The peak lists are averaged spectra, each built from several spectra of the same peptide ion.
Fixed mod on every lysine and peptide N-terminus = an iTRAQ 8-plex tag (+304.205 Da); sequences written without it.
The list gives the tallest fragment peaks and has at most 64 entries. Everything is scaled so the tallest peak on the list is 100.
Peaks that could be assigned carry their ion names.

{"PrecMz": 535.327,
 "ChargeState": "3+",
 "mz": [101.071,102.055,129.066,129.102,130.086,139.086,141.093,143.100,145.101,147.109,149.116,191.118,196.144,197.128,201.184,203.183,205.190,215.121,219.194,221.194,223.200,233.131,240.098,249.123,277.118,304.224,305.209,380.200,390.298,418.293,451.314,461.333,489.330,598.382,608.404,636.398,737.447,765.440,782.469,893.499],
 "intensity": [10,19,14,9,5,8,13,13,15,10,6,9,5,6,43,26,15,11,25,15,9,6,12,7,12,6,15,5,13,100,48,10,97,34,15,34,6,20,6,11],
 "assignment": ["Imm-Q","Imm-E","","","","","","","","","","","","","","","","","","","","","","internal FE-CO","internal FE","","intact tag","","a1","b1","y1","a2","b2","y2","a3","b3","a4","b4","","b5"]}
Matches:
  LAFEQIFK, 0.99
PTMs: only the fixed ones; Molecular formula: C63[13C]14H122N16[15N]2O18; Intensity explained: 61%; Cleavages seen: 7 of 7; From protein: Glutathione S-transferase F2 (GSTF2, P46422); Residues: 118-125; Order not fixed by the main ion series: none

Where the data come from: Sample: Arabidopsis thaliana. Fragmentation used: HCD.